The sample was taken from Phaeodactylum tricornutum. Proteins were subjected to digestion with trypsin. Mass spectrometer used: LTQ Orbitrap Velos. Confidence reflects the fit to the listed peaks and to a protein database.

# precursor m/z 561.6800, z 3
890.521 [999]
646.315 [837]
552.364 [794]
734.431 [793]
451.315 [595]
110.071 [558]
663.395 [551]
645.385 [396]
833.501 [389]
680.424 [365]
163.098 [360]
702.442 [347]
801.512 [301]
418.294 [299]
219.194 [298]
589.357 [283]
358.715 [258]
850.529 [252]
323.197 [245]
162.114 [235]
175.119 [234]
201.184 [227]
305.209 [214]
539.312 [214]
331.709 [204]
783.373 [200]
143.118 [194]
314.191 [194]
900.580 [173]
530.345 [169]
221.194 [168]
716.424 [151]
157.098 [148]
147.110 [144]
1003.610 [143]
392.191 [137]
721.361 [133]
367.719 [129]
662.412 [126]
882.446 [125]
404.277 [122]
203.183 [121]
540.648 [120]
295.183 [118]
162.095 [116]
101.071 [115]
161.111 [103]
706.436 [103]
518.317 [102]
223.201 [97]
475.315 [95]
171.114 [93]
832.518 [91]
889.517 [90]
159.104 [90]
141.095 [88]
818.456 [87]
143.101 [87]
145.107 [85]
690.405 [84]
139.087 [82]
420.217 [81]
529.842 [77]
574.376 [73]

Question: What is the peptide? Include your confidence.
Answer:
  [+304.2054]-LGSTAVGLQTK[+304.2054]	near certain, 99%

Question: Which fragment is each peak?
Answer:
| m/z | ion |
|---|---|
| 101.071 | imm. Q |
| 143.118 | int(AV-CO) |
| 157.098 | int(VG) |
| 171.114 | int(AV) |
| 305.209 | whole tag |
| 331.709 | y3-H2O++ |
| 418.294 | b1 |
| 451.315 | y1 |
| 475.315 | b2 |
| 552.364 | y2 |
| 645.385 | b4-H2O |
| 662.412 | y3-H2O |
| 663.395 | b4 |
| 680.424 | y3 |
| 706.436 | a5 |
| 716.424 | b5-H2O |
| 734.431 | b5 |
| 832.518 | y5-H2O |
| 833.501 | b6 |
| 850.529 | y5 |
| 890.521 | b7 |
| 1003.610 | b8 |

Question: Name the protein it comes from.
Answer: Uncharacterized protein (PTTT1_LOCUS7351, A0A8J9S3F7), residues 10 to 20.

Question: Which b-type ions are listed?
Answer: b1, b2, b4, b5, b6, b7 and b8.

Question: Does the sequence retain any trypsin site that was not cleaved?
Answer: No.

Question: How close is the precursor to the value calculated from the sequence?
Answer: The calculated value is m/z 561.6802, and the resulting error is -0.4 ppm.